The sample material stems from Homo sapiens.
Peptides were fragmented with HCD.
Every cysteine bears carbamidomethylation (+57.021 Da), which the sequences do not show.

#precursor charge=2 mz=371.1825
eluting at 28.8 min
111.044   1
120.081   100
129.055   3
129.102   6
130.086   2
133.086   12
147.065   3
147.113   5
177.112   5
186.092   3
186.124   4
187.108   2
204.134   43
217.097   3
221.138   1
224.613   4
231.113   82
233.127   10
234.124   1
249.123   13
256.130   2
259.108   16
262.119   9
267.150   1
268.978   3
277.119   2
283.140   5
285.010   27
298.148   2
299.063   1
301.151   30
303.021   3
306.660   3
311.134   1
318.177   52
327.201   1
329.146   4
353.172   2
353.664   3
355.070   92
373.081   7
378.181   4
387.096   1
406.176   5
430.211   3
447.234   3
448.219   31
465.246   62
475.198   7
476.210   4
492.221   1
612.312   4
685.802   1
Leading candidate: EFFNGK (99%)
Mods: none; Intensity explained: 59%; Cleavages seen: 5 of 5; Neutral mass: 740.350 Da; Residues whose order the peaks leave open: none
Ion assignments:
- 120.081: F immonium
- 129.102: y1-18
- 130.086: y1-17
- 147.113: y1
- 186.124: y2-18
- 187.108: y2-17
- 204.134: y2
- 224.613: y4-17^2+
- 233.127: y4^2+
- 234.124: internal-FN-28
- 249.123: a2
- 259.108: b2-18
- 262.119: internal-FN
- 277.119: b2
- 298.148: y5-17^2+
- 301.151: y3-17
- 306.660: y5^2+
- 318.177: y3
- 406.176: b3-18
- 447.234: y4-18
- 448.219: y4-17
- 465.246: y4
- 612.312: y5